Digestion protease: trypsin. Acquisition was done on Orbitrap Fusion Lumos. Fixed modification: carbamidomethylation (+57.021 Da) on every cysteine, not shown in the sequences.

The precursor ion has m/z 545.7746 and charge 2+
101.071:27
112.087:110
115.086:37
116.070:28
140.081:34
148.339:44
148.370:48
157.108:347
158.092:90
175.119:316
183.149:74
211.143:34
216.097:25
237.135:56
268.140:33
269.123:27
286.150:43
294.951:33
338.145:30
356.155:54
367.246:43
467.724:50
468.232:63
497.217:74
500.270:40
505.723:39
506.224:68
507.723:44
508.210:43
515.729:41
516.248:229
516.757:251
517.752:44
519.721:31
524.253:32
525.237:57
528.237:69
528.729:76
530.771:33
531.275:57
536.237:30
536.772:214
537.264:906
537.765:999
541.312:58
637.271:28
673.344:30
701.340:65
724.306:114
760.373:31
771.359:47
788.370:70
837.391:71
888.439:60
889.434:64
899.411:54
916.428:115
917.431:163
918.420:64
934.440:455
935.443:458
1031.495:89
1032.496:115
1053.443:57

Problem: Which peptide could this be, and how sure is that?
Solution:
- RPISSCSQR 99%

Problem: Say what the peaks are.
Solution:
mz,ion
175.119,y1
637.271,y5
724.306,y6
837.391,y7
934.440,y8
467.724,y8++
367.246,b3
541.312,b5
701.340,b6
788.370,b7
916.428,b8
157.108,y1-H2O
158.092,y1-NH3
286.150,y2-NH3
237.135,b2-NH3
899.411,b8-NH3
673.344,a6
760.373,a7
888.439,a8
536.772,prec-H2O++
537.264,prec-NH3++
183.149,int. PI-CO
211.143,int. PI
216.097,int. SQ
101.071,Imm-Q
112.087,Imm-R-NH3
537.765,prec-NH3++ iso1
889.434,a8 iso1
935.443,y8 iso1